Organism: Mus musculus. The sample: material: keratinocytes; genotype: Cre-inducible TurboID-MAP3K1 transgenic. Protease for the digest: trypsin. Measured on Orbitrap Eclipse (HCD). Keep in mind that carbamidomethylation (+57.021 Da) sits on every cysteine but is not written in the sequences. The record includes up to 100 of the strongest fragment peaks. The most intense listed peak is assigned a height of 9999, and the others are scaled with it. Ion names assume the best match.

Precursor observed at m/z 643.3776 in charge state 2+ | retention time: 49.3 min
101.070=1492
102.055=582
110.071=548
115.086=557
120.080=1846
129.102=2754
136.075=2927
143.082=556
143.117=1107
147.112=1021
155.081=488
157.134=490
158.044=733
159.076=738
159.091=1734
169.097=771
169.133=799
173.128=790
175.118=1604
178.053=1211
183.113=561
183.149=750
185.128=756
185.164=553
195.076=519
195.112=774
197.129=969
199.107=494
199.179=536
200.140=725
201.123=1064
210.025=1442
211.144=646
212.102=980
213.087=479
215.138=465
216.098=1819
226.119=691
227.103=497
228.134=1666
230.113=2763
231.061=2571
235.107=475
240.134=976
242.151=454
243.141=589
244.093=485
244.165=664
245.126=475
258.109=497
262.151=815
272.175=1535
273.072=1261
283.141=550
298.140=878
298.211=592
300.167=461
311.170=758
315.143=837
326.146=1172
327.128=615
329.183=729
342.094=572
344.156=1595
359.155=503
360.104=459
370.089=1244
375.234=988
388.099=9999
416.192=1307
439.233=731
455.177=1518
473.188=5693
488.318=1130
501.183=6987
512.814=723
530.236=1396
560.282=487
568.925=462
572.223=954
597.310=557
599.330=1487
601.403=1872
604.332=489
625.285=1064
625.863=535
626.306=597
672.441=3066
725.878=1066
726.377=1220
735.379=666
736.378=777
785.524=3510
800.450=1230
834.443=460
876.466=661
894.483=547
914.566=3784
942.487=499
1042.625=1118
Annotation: 175.12: y(1) +R | 262.15: y(2) +S | 375.23: y(3) +I | 488.32: y(4) +L | 601.40: y(5) +L | 672.44: y(6) +A | 785.52: y(7) +L | 914.57: y(8) +E | 1042.63: y(9) +Q | 143.08: b(2) +AA | 245.13: y(2)-NH3 | 512.81: y(9)-H2O++ | 226.12: b(3)-H2O | 115.09: a(2) | 101.07: Imm-Q | 102.06: Imm-E
Top hit: AATQELALLISR
Confidence: 99%
Monoisotopic mass: 1284.7402 Da
Matched intensity: 19%
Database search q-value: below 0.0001
From protein: Envoplakin (Evpl, Q9D952)
Organism: Mus musculus